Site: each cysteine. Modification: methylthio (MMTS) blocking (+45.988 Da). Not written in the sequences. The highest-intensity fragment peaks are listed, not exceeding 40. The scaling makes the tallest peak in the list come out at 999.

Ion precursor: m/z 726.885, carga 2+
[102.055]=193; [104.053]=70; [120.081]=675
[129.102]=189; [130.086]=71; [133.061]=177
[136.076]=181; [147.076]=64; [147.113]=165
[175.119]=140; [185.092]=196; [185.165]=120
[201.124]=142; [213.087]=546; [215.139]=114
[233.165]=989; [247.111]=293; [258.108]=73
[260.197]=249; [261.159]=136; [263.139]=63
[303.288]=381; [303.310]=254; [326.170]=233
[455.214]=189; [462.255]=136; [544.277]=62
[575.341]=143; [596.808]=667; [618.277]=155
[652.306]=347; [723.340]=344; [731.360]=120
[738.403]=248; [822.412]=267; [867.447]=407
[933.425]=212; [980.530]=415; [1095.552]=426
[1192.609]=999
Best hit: FIPDIEYLSDLK, probability 99%
Formula: C69H105N13O21
Theoretical neutral mass: 1451.7548 Da
Intensity explained: 73%
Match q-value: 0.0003
Specificity: one end was not made by the enzyme
Fragment annotation: immonium E = 102.055 | immonium F = 120.081 | y1-H2O = 129.102 | y1-NH3 = 130.086 | immonium Y = 136.076 | y1 = 147.113 | int PD-CO = 185.092 | int LS = 201.124 | int PD = 213.087 | a2 = 233.165 | y2 = 260.197 | b2 = 261.159 | int IPD = 326.170 | int PDIE = 455.214 | y4 = 462.255 | y5 = 575.341 | y10(2+) = 596.808 | int PDIEY = 618.277 | int PDIEYL = 731.360 | y6 = 738.403 | y7 = 867.447 | y8 = 980.530 | y9 = 1095.552 | y10 = 1192.609

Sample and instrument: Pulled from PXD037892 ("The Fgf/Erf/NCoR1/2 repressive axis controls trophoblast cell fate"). The sample was obtained from Mus musculus. The sample: strain: TSGFP trophoblast stem cell line; material: trophoblast stem cells; genotype: Tbl1x-3xFlag overexpression; treatment: PD0325901; dose: 3 µM; extract: anti-FLAG co-immunoprecipitation of nuclear extract, on-bead digest; method: Q Exactive HF. Proteolytic enzyme: trypsin. Acquired with HCD fragmentation.